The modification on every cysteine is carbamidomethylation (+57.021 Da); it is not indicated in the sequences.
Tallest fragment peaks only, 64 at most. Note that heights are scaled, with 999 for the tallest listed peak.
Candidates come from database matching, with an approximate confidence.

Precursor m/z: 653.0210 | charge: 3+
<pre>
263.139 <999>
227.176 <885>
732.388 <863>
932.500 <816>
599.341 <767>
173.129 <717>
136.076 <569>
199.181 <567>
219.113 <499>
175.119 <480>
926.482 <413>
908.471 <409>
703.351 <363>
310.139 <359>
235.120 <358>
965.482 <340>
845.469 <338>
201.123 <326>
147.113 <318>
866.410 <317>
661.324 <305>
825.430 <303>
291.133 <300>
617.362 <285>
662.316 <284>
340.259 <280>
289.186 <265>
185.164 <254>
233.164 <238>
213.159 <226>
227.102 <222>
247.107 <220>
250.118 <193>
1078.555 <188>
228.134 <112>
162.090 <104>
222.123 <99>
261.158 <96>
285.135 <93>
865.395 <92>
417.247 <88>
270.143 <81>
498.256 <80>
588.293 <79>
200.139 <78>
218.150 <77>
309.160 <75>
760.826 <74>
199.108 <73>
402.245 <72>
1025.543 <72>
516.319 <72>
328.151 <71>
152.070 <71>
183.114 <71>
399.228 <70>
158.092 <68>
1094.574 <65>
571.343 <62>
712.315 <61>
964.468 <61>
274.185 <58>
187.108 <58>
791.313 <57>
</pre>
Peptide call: KLEDIPETVSLDTVQAAK (0.99)
Mods: none | Molecular formula: C85H145N21O31 | Precursor mass error: -0.2 ppm | Matched intensity: 39% | Bond coverage: 12 of 17 | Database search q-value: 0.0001
Fragment annotation: 147.113 [y1]; 200.139 [y2-H2O]; 201.123 [y2-NH3]; 218.150 [y2]; 235.120 [b4-NH3++]; 289.186 [y3]; 310.139 [PET-H2O internal]; 328.151 [PET internal]; 417.247 [y4]; 516.319 [y5]; 571.343 [a5]; 599.341 [b5]; 617.362 [y6]; 732.388 [y7]; 825.430 [b7]; 845.469 [y8]; 908.471 [b8-H2O]; 926.482 [b8]; 932.500 [y9]; 1025.543 [b9]; 1094.574 [b10-H2O]

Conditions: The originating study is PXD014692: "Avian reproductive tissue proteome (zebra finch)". The sample material stems from Taeniopygia guttata. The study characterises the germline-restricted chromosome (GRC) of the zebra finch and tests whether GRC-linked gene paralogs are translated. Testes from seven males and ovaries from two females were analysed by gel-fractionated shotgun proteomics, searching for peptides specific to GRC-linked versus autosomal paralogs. Digestion: trypsin. The peptide ions were fragmented by HCD; the mass spectrometer was Q Exactive.